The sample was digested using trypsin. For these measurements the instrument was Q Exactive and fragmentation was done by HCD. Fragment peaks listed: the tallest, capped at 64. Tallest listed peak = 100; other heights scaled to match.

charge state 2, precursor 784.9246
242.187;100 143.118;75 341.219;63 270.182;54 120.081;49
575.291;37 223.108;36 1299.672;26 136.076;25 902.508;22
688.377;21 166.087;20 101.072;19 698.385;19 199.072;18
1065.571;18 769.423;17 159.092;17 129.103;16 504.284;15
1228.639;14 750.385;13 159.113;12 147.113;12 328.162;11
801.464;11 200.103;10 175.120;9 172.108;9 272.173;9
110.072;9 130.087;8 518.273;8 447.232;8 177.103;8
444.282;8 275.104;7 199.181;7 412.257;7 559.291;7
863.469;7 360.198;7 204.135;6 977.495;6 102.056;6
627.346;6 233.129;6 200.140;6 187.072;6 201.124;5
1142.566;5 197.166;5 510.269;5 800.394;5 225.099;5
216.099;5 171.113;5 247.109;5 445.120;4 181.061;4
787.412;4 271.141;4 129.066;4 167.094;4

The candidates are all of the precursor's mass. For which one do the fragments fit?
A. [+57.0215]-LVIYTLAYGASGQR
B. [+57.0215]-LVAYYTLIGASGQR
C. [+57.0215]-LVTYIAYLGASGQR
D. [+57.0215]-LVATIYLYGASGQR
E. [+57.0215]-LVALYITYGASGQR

B ([+57.0215]-LVAYYTLIGASGQR).

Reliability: 85%
Assigned peaks: 242.187 (a2), 143.118 (a1), 341.219 (b3), 270.182 (b2), 575.291 (y6), 1299.672 (y12), 136.076 (Y immonium), 902.508 (y9), 688.377 (y7), 101.072 (Q immonium), 1065.571 (y10), 504.284 (b4), 1228.639 (y11), 750.385 (b6-18), 801.464 (y8), 175.120 (y1), 518.273 (y5), 447.232 (y4), 863.469 (b7-18), 360.198 (y3), 216.099 (internal-GAS), 171.113 (b1), 129.066 (internal-GA)